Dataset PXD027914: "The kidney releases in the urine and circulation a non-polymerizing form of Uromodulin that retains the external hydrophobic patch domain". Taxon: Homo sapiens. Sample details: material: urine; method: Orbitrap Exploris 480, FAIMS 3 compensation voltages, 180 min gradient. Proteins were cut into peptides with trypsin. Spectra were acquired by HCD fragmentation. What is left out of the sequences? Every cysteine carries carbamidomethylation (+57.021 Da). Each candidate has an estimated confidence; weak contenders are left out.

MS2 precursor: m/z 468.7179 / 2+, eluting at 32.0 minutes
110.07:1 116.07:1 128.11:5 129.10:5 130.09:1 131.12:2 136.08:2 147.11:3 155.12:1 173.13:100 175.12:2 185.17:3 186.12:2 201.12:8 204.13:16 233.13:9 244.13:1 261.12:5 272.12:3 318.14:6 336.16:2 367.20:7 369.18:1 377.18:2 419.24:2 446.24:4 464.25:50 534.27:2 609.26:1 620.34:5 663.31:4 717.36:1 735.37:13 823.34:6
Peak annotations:
175.12 → y(1)+
419.24 → y(3)+
534.27 → y(4)+
663.31 → y(5)+
823.34 → y(6)+
Assignment: ICEDLMR (very likely)
Chemical formula: C37H65N11O13S2
Theoretical neutral mass: 935.4205 Da
Error: +0.8 ppm
Bonds covered: 5 of 6
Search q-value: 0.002
Source protein: Cubilin (CUBN, O60494)
Location: 229-235
Protein's organism: Homo sapiens
Peptide ends: one end was not made by the enzyme
Residues the ladder does not order: L5-M6